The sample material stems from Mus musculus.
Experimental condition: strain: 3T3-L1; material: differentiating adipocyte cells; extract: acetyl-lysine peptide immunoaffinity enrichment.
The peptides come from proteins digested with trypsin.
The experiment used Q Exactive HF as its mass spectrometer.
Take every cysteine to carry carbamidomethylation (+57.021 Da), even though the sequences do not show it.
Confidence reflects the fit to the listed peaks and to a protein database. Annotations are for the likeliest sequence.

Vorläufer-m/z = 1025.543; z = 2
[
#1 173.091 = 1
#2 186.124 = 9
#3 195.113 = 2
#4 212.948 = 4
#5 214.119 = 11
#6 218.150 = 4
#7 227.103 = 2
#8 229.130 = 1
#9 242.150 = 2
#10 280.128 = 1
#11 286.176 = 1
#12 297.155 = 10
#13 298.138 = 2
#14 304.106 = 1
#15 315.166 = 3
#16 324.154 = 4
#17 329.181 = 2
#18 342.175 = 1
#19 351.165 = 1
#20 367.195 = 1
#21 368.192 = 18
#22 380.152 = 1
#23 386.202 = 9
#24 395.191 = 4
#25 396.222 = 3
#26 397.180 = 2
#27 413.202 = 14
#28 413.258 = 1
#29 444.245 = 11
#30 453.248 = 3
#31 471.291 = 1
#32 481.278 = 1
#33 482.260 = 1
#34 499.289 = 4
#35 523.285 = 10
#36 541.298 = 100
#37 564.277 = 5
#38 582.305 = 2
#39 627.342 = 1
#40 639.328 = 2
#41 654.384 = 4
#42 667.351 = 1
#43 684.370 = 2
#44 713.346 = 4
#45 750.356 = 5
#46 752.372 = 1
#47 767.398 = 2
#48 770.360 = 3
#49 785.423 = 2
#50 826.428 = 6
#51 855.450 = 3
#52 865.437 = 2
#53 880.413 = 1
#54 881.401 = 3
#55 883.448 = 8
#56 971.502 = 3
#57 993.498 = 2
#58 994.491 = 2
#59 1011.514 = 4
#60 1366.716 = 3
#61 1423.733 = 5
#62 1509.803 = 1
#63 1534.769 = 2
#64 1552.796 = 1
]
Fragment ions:
- 218.150: y2
- 444.245: y4
- 541.298: y5
- 654.384: y6
- 785.423: y7
- 971.502: y8
- 1366.716: y12
- 1423.733: y13
- 214.119: b2
- 315.166: b3
- 386.202: b4
- 499.289: b5
- 627.342: b6
- 684.370: b7
- 1509.803: b14
- 329.181: y3-18
- 523.285: y5-18
- 1534.769: y14-17
- 297.155: b3-18
- 298.138: b3-17
- 368.192: b4-18
- 481.278: b5-18
- 482.260: b5-17
- 186.124: a2
- 471.291: a5
- 173.091: int. TA
- 195.113: int. PP
- 227.103: int. PE
- 242.150: int. IQ
- 286.176: int. TAI
- 324.154: int. PPE
- 395.191: int. PPEA
- 396.222: int. IQGP
- 582.305: int. PGGK[Propionyl]W
- 713.346: int. PGGK[Propionyl]WM
Suggested sequence: NVTAIQGPGGK[Propionyl]WMIPPEAK - high, 90%
Mods: propionylation on K11; Monoisotopic mass: 2049.0717 Da; Matched intensity: 75%; From protein: Isocitrate dehydrogenase [NAD] subunit alpha, mitochondrial (Idh3a, Q9D6R2); Position in protein: 67-85